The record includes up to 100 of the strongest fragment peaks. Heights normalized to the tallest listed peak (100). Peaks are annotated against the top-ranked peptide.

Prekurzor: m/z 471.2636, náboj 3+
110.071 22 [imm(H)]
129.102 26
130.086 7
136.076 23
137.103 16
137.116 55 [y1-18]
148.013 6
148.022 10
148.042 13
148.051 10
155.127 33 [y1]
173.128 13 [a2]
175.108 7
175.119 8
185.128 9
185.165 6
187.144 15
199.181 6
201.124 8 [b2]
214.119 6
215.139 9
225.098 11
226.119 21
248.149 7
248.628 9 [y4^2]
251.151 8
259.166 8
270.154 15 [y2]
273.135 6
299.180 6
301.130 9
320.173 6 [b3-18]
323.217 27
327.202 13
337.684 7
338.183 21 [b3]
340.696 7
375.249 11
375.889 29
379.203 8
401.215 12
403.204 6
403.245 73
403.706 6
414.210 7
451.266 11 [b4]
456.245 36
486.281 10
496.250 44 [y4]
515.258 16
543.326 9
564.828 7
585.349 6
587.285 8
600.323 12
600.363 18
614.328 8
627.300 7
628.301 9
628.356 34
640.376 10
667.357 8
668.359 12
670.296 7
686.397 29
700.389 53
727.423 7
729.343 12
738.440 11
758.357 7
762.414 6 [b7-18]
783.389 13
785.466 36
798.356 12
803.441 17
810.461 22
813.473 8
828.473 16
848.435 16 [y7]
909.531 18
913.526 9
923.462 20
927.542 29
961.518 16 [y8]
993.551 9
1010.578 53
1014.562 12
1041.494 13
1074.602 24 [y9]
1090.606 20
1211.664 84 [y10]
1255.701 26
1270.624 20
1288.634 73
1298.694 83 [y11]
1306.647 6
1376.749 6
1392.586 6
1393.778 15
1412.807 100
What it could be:
  LSHLLSEK[Label:13C(6)15N(2)]PEDK[Label:13C(6)15N(2)]: 0.99
Calculated monoisotopic mass: 1410.7689 Da; Error: +0.0 ppm; Bond coverage: 8 of 11; Residues whose order the peaks leave open: S6-K8, P9-E10

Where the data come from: Source species: Homo sapiens. Sample details: strain: Jurkat T cells with heavy-labelled Raji B cells; material: PD-1-OST affinity-purified complexes from cell lysate; extract: Strep-Tactin affinity purification. For digestion, trypsin was used. Instrument | Orbitrap Fusion Lumos. These are deconvoluted peaks, so an ion of higher charge, the precursor included, can appear at its 1+ m/z.